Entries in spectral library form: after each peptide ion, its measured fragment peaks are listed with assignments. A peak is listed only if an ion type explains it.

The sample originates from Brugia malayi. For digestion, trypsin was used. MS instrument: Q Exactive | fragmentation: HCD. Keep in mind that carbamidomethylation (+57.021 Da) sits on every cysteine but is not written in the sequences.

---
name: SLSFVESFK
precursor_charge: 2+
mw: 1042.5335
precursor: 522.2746
m_z: [120.080,129.102,130.086,147.112,173.128,199.070,201.122,207.112,217.081,219.148,229.117,235.107,247.143,288.154,294.179,298.138,316.148,316.165,334.174,376.183,381.211,463.214,492.243,510.253,513.266,609.320,756.388,843.420]
intensity: [20,10,7,10,100,1,21,21,1,3,5,13,2,3,5,3,2,1,3,1,8,1,4,7,5,9,7,40]
annotation: ["immonium F","y1-H2O","y1-NH3","y1","a2","internal-ES-H2O","b2","internal-SF-CO","internal-ES","internal-FV-CO","internal-VE","internal-SF","internal-FV","b3","y2","internal-VES-H2O","internal-VES","internal-SFV-H2O","internal-SFV","internal-FVE","y3","internal-SFVE","y4-H2O","y4","parent-H2O++","y5","y6","y7"]
Reliability: 0.99

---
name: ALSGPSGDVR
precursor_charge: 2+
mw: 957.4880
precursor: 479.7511
m_z: [112.087,117.066,127.086,145.060,155.081,157.097,157.133,158.092,175.118,185.092,185.128,201.122,224.102,242.113,257.160,260.087,274.186,311.170,315.663,357.139,387.689,446.235,470.744,533.266,630.318,687.340,774.371]
intensity: [5,3,9,4,5,7,79,10,35,5,24,4,6,5,8,5,100,3,12,12,4,6,3,18,18,18,58]
annotation: ["immonium R-NH3","internal-SG-CO","internal-GP-CO","internal-SG","internal-GP","internal-PS-CO","a2","y1-NH3","y1","internal-PS","b2","internal-LS","internal-SGP-H2O","internal-SGP","y2-NH3","internal-SGD","y2","b4-H2O","y6++","internal-PSGD","y8++","y4","parent-H2O++","y5","y6","y7","y8"]
Reliability: 0.99

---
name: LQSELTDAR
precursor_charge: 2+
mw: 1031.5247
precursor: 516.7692
m_z: [101.071,158.092,175.118,189.086,199.071,217.081,225.122,229.129,242.149,246.155,329.181,361.181,451.220,462.229,507.763,575.312,704.353,791.386,902.415]
intensity: [5,12,34,7,5,16,22,8,43,95,6,6,8,13,10,21,13,100,9]
annotation: ["immonium Q","y1-NH3","y1","internal-SE-CO","internal-SE-H2O","internal-SE","b2-NH3","y2-NH3","b2","y2","b3","y3","y8-H2O++","y4","parent-H2O++","y5","y6","y7","y8-NH3"]
Reliability: 0.99

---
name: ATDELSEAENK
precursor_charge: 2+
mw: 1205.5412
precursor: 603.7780
m_z: [102.055,129.102,130.086,145.096,147.112,155.080,173.091,189.086,199.070,217.080,243.132,245.075,261.154,270.106,288.117,390.195,417.159,461.232,594.771,677.304,790.387,919.432,1034.456]
intensity: [16,91,14,58,17,62,47,24,22,93,13,55,67,23,47,14,13,44,74,100,44,16,52]
annotation: ["immonium E","y1-H2O","y1-NH3","a2","y1","b2-H2O","b2","internal-TD-CO","internal-TD-H2O","internal-TD","internal-EL","internal-DE","y2","b3-H2O","b3","y3","b4","y4","parent-H2O++","y6","y7","y8","y9"]
Reliability: 0.99

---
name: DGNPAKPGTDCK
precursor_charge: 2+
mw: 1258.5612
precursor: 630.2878
m_z: [101.108,129.102,130.086,147.113,173.056,256.129,287.099,290.118,297.192,307.143,371.156,438.162,487.242,572.772,659.281,677.291,805.389,953.435,973.478]
intensity: [8,100,15,19,14,8,17,8,21,58,24,12,13,9,10,61,9,12,15]
annotation: ["immonium K","y1-H2O","y1-NH3","y1","b2","internal-PGT","b3","y2-NH3","internal-PAK","y2","internal-PGTD","b5-NH3","y9++","y11++","y6-H2O","y6","y7","b10","y9"]
Reliability: 0.99

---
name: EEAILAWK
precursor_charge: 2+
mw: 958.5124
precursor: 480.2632
m_z: [102.055,129.102,130.086,147.112,157.133,159.091,185.128,199.180,201.086,227.174,230.128,231.097,241.081,258.122,259.091,298.211,312.117,316.164,333.190,404.227,425.201,517.311,630.394,701.431]
intensity: [34,20,21,43,43,74,29,8,11,10,12,29,27,12,16,16,18,11,60,64,28,100,15,29]
annotation: ["a1","y1-H2O","y1-NH3","y1","internal-AI-CO","immonium W","internal-AI","internal-IL-CO","internal-EA","internal-IL","internal-AW-CO","a2","b2-H2O","internal-AW","b2","internal-AIL","b3-H2O","y2-NH3","y2","y3","b4-H2O","y4","y5","y6"]
Reliability: 0.99